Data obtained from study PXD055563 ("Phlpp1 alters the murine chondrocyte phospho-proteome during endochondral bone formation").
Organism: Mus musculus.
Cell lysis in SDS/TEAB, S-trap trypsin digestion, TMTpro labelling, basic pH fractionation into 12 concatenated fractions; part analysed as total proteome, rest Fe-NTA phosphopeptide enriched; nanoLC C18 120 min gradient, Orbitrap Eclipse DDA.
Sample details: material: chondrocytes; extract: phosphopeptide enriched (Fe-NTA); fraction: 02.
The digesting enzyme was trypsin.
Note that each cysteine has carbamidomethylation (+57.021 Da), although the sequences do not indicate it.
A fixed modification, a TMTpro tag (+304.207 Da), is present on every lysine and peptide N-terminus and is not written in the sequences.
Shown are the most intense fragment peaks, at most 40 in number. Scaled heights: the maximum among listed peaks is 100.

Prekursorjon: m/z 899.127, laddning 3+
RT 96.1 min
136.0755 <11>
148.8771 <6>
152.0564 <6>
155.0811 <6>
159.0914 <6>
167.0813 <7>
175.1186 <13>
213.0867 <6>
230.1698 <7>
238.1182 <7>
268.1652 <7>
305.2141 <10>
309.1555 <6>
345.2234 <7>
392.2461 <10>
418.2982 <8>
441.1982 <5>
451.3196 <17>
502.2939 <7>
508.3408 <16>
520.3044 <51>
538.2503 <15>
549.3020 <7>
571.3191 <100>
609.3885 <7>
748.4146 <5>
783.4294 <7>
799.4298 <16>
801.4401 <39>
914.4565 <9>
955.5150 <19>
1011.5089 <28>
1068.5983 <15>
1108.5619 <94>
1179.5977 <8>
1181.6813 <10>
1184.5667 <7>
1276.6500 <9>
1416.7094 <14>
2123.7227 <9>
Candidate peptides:
* SQPPSPGLIAS(ph)PAPPDLDPEAVR (0.99)
Explained intensity: 81%
Backbone bonds with an ion: 15 of 22
Source protein: Rootletin (Crocc, Q8CJ40)
Protein positions: 1479-1501
Observed mass: 2694.359 Da
Residues the ladder does not order: P3-S5, P6-G7, A10-S11, L17-D18, P19-E20, A21-V22
Peak labels:
136.0755 <11> <unassigned>
148.8771 <6> <unassigned>
152.0564 <6> <unassigned>
155.0811 <6> <internal PG>
159.0914 <6> <unassigned>
167.0813 <7> <unassigned>
175.1186 <13> <y1>
213.0867 <6> <internal PD>
230.1698 <7> <unassigned>
238.1182 <7> <unassigned>
268.1652 <7> <internal PGL>
305.2141 <10> <cleaved tag>
309.1555 <6> <unassigned>
345.2234 <7> <y3>
392.2461 <10> <b1>
418.2982 <8> <unassigned>
441.1982 <5> <internal PDLD>
451.3196 <17> <unassigned>
502.2939 <7> <b2-H2O>
508.3408 <16> <unassigned>
520.3044 <51> <b2>
538.2503 <15> <internal PPDLD>
549.3020 <7> <internal PPSPGL>
571.3191 <100> <y5>
609.3885 <7> <unassigned>
748.4146 <5> <unassigned>
783.4294 <7> <b5-H2O>
799.4298 <16> <y7>
801.4401 <39> <b5>
914.4565 <9> <y8>
955.5150 <19> <b7>
1011.5089 <28> <y9>
1068.5983 <15> <b8>
1108.5619 <94> <y10>
1179.5977 <8> <y11>
1181.6813 <10> <b9>
1184.5667 <7> <unassigned>
1276.6500 <9> <y12>
1416.7094 <14> <y14-H3PO4>
2123.7227 <9> <unassigned>